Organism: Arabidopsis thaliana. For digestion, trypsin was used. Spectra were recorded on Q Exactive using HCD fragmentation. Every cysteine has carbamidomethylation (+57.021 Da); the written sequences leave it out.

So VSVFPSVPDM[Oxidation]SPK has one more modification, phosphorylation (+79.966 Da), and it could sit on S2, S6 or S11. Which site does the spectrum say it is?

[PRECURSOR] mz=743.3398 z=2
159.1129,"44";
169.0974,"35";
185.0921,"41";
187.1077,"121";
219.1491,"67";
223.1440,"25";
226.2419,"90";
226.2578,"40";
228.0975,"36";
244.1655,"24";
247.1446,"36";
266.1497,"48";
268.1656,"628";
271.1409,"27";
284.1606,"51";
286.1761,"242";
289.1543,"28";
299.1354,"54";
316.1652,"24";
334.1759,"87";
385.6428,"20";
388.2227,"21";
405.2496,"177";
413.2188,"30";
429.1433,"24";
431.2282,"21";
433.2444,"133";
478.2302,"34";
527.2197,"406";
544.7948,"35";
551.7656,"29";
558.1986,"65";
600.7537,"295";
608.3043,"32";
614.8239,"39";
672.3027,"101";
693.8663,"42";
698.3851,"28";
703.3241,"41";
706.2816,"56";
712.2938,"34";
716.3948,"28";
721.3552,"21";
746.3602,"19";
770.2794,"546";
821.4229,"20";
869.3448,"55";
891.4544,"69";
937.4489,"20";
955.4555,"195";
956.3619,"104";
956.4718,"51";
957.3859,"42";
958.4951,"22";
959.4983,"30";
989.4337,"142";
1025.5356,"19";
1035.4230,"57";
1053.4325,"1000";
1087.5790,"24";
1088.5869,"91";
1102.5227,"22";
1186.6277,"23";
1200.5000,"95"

The ions y4 at 558.1986, y6 at 770.2794 and y7 at 869.3448 fit S11 and not S6. Localization to S11 is in line with y9^2 at 527.2197, y6 at 770.2794 and y9 at 1053.4325; localization to S2 is not. The modified site is S11, giving VSVFPSVPDM[Oxidation]S[Phospho]PK.

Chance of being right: 99%
Ions assigned: 159.1129 -> a2 | 169.0974 -> b2-H2O | 185.0921 -> int. PS | 187.1077 -> b2 | 219.1491 -> int. VF-CO | 244.1655 -> y2 | 247.1446 -> int. VF | 266.1497 -> int. PSV-H2O | 268.1656 -> b3-H2O | 284.1606 -> int. PSV | 286.1761 -> b3 | 316.1652 -> int. SVF-H2O | 334.1759 -> int. SVF | 385.6428 -> y6^2 | 405.2496 -> a4 | 431.2282 -> int. SVFP | 433.2444 -> b4 | 478.2302 -> y9-H3PO4^2 | 527.2197 -> y9^2 | 551.7656 -> y10-H3PO4^2 | 558.1986 -> y4 | 600.7537 -> y10^2 | 672.3027 -> y6-H3PO4 | 698.3851 -> b7-H2O | 706.2816 -> y6-CH4SO | 716.3948 -> b7 | 770.2794 -> y6 | 869.3448 -> y7 | 955.4555 -> y9-H3PO4 | 989.4337 -> y9-CH4SO | 1035.4230 -> y9-H2O | 1053.4325 -> y9 | 1102.5227 -> y10-H3PO4 | 1200.5000 -> y10